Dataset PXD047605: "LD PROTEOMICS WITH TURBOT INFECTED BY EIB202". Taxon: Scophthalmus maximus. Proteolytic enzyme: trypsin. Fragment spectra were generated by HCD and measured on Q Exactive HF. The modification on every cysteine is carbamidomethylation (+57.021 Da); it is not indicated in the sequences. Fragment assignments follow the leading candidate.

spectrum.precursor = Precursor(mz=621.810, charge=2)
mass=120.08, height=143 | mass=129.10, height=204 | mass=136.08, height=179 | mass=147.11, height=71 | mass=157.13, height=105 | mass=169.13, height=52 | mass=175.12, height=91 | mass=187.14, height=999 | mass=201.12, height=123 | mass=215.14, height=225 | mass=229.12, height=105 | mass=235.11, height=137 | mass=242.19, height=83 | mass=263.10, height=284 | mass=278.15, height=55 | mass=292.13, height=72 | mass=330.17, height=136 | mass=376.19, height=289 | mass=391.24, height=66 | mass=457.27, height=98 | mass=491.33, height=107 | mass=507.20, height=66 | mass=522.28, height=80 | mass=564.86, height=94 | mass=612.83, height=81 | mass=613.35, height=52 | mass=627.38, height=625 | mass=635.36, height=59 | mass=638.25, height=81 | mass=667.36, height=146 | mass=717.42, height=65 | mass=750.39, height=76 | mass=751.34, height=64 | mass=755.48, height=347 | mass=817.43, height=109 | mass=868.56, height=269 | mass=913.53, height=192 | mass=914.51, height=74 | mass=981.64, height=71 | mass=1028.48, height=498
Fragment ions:
m/z 147.11: y1 +K
m/z 278.15: y2 +M
m/z 391.24: y3 +L
m/z 522.28: y4 +M
m/z 635.36: y5 +I
m/z 750.39: y6 +D
m/z 1028.48: y8 +DY
m/z 215.14: b2 +TL
m/z 330.17: b3 +D
m/z 129.10: y1-H2O
m/z 187.14: a2
m/z 136.08: imm(Y)
Candidates, best first:
1) TLDYDIMLMK, 99%
Calculated mass: 1241.6036 Da | Matched intensity: 40% | Bond coverage: 8 of 9
Looks chimeric with: DFLLKPELLR (2+, m/z 622.38): y1 175.12, b2 263.10, b3 376.19, y5 627.38, y6 755.48, y7 868.56, y8 981.64